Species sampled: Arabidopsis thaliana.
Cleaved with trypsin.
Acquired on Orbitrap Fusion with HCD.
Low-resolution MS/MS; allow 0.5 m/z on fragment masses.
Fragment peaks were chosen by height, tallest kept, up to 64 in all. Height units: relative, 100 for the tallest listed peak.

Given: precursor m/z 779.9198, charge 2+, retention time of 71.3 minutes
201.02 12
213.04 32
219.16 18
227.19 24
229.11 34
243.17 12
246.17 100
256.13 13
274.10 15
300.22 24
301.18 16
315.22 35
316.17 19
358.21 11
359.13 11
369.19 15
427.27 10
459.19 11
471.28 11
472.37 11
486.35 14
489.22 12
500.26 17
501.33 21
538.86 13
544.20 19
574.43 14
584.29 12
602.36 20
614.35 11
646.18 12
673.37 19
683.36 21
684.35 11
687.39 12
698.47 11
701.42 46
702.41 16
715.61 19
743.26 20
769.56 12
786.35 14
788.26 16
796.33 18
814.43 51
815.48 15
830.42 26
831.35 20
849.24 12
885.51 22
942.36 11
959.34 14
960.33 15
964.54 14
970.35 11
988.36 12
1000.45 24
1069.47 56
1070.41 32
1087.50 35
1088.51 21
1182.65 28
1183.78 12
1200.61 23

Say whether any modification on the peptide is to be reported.
None to report.

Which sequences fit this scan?
#1 VLSGESGAIADSLILN: near certain

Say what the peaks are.
213.04 (b2+) | 229.11 (y2-NH3+) | 246.17 (y2+) | 300.22 (b3+) | 486.35 (b5+) | 602.36 (a7+) | 673.37 (a8+) | 683.36 (b8-H2O+) | 684.35 (b8-H2O+ iso1) | 701.42 (b8+) | 702.41 (b8+ iso1) | 796.33 (b9-H2O+) | 814.43 (b9+) | 815.48 (b9+ iso1) | 885.51 (b10+) | 1000.45 (b11+) | 1069.47 (b12-H2O+) | 1070.41 (b12-H2O+ iso1) | 1087.50 (b12+) | 1088.51 (b12+ iso1) | 1182.65 (b13-H2O+) | 1183.78 (b13-H2O+ iso1) | 1200.61 (b13+)

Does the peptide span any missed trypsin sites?
None present.

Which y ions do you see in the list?
y2.

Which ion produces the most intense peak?
The peak at m/z 246.17 belongs to y2+, i.e. the last 2 residues (LN), charge 1+.